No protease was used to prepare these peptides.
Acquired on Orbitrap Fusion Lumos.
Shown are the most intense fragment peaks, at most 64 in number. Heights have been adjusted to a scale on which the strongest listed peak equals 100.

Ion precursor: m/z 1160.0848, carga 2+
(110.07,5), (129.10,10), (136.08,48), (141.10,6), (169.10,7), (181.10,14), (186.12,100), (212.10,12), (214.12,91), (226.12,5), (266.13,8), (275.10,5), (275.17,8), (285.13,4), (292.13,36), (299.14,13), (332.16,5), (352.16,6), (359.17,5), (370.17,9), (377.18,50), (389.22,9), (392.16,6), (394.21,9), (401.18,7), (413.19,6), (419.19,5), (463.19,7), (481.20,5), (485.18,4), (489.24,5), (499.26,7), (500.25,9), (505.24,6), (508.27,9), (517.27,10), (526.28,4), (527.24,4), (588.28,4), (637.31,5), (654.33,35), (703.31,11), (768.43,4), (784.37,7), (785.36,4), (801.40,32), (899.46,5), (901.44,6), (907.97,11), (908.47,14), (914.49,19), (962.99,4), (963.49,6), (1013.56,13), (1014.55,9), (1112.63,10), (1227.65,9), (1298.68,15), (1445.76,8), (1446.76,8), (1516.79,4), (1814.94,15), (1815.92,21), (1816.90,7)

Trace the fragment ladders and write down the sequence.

Taking the precursor at m/z 1160.0848 with its charge of 2+, we get a neutral mass of 2318.155 Da.

y series, reading in from the C-terminus, initial value water plus a proton (19.018):
y2 275.17: +256.15 = a mass that would fit K + Q
y3 389.22: +114.05 = N
y4 517.27: +128.05 = Q
y5 654.33: +137.06 = H
y6 801.40: +147.07 = F
y7 914.49: +113.09 = L/I
y8 1013.56: +99.07 = V
y9 1112.63: +99.07 = V
y10 1227.65: +115.02 = D
y11 1298.68: +71.03 = A
y12 1445.76: +147.08 = F
y13 1516.79: +71.03 = A
Remainder from the last y ion to MH+: 802.37 = a stretch of undetermined residues

b ladder as read from the N-terminus, with a proton (1.007) as the base:
b2 214.12: +213.11 = a mass that would fit G + R, or N + V
b3 377.18: +163.06 = Y
b4 505.24: +128.06 = Q

The complement of y 1516.79 lies 298.14 from b 505.24: a stretch of undetermined residues

Result: <213.11>YQ<298.14>AFADVVLFHQN<256.15>, incomplete where a mass is shown. I and L are not distinguished.

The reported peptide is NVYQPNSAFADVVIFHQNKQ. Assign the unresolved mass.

213.11 Da is NV, whose residues add up to 213.111.
298.14 Da is PNS, whose residues add up to 298.128.
256.15 Da is KQ, whose residues add up to 256.154.
Peptide mass: 2318.144 Da (calculated).

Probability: 0.99
Explained peaks: 110.07 imm H, 136.08 imm Y, 186.12 a2, 212.10 PN internal, 214.12 b2, 226.12 QP internal, 266.13 HQ internal, 275.17 y2, 285.13 FH internal, 292.13 YQ internal, 299.14 PNS internal, 359.17 b3-H2O, 370.17 PNSA internal, 377.18 b3, 389.22 y3, 413.19 FHQ internal, 499.26 y4-H2O, 500.25 y4-NH3, 505.24 b4, 508.27 HQNK internal, 517.27 y4, 526.28 IFHQ internal, 527.24 FHQN internal, 588.28 PNSAFA internal, 637.31 y5-NH3, 654.33 y5, 784.37 y6-NH3, 785.36 b7-H2O, 801.40 y6, 899.46 y16-NH3++, 907.97 y16++, 908.47 y16++ isotope, 914.49 y7, 962.99 y17-H2O++, 963.49 y17-NH3++, 1013.56 y8, 1112.63 y9, 1227.65 y10, 1298.68 y11, 1445.76 y12, 1446.76 y12 isotope, 1516.79 y13